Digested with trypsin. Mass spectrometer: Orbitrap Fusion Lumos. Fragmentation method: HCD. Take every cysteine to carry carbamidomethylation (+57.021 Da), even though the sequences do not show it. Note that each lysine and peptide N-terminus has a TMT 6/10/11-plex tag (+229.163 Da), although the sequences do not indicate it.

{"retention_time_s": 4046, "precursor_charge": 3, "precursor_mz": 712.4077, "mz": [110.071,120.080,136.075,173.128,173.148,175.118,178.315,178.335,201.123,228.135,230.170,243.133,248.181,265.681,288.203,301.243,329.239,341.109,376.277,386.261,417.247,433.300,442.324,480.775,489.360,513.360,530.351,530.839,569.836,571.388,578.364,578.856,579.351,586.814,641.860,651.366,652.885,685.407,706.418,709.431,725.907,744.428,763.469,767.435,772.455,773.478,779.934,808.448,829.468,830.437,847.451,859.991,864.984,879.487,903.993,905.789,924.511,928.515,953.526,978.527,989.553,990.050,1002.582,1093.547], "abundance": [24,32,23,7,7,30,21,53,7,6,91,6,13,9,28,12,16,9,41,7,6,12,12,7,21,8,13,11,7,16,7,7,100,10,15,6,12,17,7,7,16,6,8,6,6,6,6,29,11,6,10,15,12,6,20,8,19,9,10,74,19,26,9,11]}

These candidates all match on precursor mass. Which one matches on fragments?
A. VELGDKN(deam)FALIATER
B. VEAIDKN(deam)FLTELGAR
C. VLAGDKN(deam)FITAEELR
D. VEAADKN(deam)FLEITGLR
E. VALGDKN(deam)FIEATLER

Answer: C (VLAGDKN(deam)FITAEELR). Count of matched b and y ions: 3 for A, 3 for B, 17 for C, 5 for D and 13 for E.

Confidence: 99%
Fragment matches: y1 at 175.12 | y2 at 288.20 | y3 at 417.25 | y8 at 978.53 | y9 at 1093.55 | y10²⁺ at 725.91 | y13²⁺ at 847.45 | y14²⁺ at 903.99 | b1 at 329.24 | b2 at 442.32 | b3 at 513.36 | b5 at 685.41 | b7²⁺ at 579.35 | b8²⁺ at 652.89 | b9²⁺ at 709.43 | b12²⁺ at 859.99 | b13²⁺ at 924.51 | a1 at 301.24 | internal EL at 243.13 | immonium F at 120.08 | whole tag at 230.17